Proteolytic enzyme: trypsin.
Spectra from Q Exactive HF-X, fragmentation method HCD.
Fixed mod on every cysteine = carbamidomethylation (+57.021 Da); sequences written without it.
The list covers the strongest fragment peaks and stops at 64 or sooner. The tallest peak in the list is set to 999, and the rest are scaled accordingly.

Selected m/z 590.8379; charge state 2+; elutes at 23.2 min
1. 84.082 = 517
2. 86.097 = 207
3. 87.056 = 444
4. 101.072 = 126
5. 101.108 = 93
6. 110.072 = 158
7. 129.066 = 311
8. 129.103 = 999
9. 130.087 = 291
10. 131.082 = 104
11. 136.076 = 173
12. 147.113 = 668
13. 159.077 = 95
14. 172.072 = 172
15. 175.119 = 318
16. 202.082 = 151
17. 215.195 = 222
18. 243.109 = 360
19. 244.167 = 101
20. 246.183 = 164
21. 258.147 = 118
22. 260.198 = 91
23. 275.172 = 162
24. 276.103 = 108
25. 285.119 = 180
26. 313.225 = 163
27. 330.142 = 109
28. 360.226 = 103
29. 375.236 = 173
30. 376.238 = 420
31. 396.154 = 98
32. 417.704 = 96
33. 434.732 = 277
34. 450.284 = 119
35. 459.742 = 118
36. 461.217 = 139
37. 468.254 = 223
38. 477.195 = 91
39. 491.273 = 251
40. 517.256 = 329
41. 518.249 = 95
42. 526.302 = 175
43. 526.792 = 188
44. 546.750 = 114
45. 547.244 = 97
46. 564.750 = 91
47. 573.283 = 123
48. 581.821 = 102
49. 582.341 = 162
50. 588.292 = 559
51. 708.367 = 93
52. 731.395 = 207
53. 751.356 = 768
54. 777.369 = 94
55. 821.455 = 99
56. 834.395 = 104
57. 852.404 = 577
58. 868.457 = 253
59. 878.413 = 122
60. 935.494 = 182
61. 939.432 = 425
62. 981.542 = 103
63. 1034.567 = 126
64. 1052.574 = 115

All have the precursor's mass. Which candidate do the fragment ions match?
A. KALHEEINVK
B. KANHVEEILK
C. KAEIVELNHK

The answer is KALHEEINVK, option A. How many b and y ions match? 17 for A, 7 for B and 6 for C.

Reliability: 0.99
Annotated peaks: y1 (147.113), y2 (246.183), y3 (360.226), y6 (731.395), y7 (868.457), y7++ (434.732), y8 (981.542), y8++ (491.273), y9 (1052.574), y9++ (526.792), b3 (313.225), b4 (450.284), b6 (708.367), b7 (821.455), b8 (935.494), b8++ (468.254), b9 (1034.567), y1-H2O (129.103), y1-NH3 (130.087), b8-NH3++ (459.742), a1 (101.108), int(HEE) (396.154), imm. K-NH3 (84.082), imm. L/I (86.097), imm. N (87.056), imm. H (110.072)